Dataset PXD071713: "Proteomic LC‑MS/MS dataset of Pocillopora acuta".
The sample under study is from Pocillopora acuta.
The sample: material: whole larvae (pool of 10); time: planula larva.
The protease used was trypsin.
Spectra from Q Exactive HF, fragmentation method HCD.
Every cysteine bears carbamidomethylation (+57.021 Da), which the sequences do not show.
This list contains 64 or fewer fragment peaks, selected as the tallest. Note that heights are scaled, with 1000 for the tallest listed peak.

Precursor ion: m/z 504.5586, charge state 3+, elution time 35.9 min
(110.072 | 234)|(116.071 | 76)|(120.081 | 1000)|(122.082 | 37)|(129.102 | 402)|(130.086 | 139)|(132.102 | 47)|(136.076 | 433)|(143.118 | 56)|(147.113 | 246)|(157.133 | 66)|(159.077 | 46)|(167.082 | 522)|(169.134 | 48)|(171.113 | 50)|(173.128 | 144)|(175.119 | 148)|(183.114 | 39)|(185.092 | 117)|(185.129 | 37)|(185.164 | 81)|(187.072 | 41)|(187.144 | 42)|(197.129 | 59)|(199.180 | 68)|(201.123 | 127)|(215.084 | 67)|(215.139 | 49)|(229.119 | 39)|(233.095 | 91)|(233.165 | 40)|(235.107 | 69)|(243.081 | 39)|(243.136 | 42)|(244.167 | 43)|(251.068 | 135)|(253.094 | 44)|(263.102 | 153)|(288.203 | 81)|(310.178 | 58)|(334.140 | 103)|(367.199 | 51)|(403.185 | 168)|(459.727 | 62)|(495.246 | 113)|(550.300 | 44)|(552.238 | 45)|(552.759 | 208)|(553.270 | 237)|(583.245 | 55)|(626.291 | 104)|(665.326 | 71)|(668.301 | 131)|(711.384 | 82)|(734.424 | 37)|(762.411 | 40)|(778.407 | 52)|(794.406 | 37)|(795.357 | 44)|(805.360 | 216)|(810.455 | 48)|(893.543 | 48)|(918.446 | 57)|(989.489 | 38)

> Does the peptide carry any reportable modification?
No reportable modification.

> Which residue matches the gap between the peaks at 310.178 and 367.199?
Between the peaks lies a gap of 57.021, matching glycine (G), for which the residue mass is 57.021.

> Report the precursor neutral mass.
1510.654 Da, from (m/z − 1.00728) × 3.

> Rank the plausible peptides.
EMFDALHDWGYK
Assignment confidence: 99%

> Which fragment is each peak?
110.07 imm. H
120.08 imm. F
129.10 y1-H2O
130.09 y1-NH3
136.08 imm. Y
147.11 y1
157.13 int(AL-CO)
159.08 int(DA-CO)
185.13 int(AL)
187.07 int(DA)
233.10 a2
235.11 int(FD-CO)
243.08 b2-H2O
253.09 int(HD)
263.10 int(FD)
310.18 y2
334.14 int(FDA)
367.20 y3
403.19 y6^2
459.73 y7^2
495.25 y8^2
552.76 y9^2
553.27 y4
626.29 y10^2
668.30 y5
805.36 y6
918.45 y7
989.49 y8

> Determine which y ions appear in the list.
y1, y2, y3, y4, y5, y6, y7, y8, y9 and y10.

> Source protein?
Glycoside hydrolase family 31 N-terminal domain-containing protein (pdam_00018630, A0A3M6UJQ1, Pocillopora damicornis), residues 371 to 382 (shared; other genes: 2).